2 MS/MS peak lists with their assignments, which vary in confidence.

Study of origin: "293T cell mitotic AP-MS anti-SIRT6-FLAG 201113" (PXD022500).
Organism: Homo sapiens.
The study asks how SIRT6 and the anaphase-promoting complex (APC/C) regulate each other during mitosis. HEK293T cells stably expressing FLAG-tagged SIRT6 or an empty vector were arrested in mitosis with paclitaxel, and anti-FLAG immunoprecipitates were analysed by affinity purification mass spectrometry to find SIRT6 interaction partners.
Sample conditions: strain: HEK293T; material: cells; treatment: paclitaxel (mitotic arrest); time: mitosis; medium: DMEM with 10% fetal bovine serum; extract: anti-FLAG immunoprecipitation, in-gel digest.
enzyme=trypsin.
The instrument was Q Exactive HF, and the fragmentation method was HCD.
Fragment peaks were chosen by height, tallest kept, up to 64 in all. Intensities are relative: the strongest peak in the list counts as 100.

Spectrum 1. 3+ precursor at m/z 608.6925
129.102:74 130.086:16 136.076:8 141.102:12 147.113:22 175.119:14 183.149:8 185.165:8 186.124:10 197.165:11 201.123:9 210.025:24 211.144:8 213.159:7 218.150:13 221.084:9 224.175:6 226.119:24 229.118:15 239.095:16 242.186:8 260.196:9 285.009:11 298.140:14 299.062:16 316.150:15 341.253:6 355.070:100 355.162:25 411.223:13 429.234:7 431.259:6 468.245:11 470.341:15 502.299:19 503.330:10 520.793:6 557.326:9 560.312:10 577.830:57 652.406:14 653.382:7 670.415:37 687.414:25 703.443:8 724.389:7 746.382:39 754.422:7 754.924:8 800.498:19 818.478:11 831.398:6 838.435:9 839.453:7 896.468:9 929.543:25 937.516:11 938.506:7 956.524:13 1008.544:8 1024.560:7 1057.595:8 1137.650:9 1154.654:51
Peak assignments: 147.11 [y(1)+], 218.15 [y(2)+], 431.26 [y(4)+], 502.30 [y(5)+], 687.41 [y(6)+], 800.50 [y(7)+], 929.54 [y(8)+], 1057.60 [y(9)+], 1154.65 [y(10)+], 577.83 [y(10)++], 242.19 [b(2)+], 341.25 [b(3)+], 557.33 [b(5)+], 670.42 [b(6)+], 1024.56 [b(9)+], 1137.65 [b(10)+], 754.42 [b(13)++], 129.10 [y(1)-H2O+], 130.09 [y(1)-NH3+], 201.12 [y(2)-NH3+], 520.79 [y(9)-NH3++], 224.18 [b(2)-H2O+], 652.41 [b(6)-H2O+], 653.38 [b(6)-NH3+], 298.14 [int VES-H2O], 316.15 [int VES], 355.16 [int PQE], 429.23 [int LVES], 468.25 [int LPQE], 754.92 [b(13)++ isotope]
Sequence: KLVESLPQEIK[+57.0215]ANVAK, probability 0.90
Theoretical neutral mass: 1823.0516 Da; Matched intensity: 52%; Observed mass: 1823.056 Da; Order taken from the database: K1-L2, E4-S5

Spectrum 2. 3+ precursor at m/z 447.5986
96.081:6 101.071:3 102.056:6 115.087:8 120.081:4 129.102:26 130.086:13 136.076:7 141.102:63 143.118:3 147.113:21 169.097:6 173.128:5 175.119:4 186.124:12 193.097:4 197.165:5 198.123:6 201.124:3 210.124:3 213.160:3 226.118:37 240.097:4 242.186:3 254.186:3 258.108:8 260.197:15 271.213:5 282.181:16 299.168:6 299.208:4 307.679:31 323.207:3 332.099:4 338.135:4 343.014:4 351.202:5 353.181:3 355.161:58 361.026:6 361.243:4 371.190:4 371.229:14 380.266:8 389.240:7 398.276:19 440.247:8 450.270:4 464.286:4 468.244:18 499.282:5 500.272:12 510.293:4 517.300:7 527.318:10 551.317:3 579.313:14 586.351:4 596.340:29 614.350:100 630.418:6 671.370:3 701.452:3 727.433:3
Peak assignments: 147.11 [y(1)+], 260.20 [y(2)+], 389.24 [y(3)+], 517.30 [y(4)+], 186.12 [b(1)+], 299.21 [b(2)+], 398.28 [b(3)+], 527.32 [b(4)+], 614.35 [b(5)+], 307.68 [b(5)++], 727.43 [b(6)+], 129.10 [y(1)-H2O+], 130.09 [y(1)-NH3+], 242.19 [y(2)-H2O+], 371.23 [y(3)-H2O+], 499.28 [y(4)-H2O+], 500.27 [y(4)-NH3+], 282.18 [b(2)-NH3+], 141.10 [b(2)-H2O++], 380.27 [b(3)-H2O+], 510.29 [b(4)-NH3+], 596.34 [b(5)-H2O+], 299.17 [b(5)-NH3++], 271.21 [a(2)+], 173.13 [int SL-CO], 198.12 [int PQ-CO], 201.12 [int SL], 213.16 [int LV], 226.12 [int PQ], 240.10 [int QE-H2O], 258.11 [int QE], 353.18 [int QEI-H2O], 355.16 [int PQE], 371.19 [int QEI], 468.24 [int LPQE], 101.07 [imm. Q], 102.06 [imm. E]
Sequence: [+57.0215]-KLVESLPQEIK, probability 0.80; else K[+57.0215]LVESLPQEIK, probability 0.05
Positional isomers that this scan does not fully resolve.
Observed mass: 1339.774 Da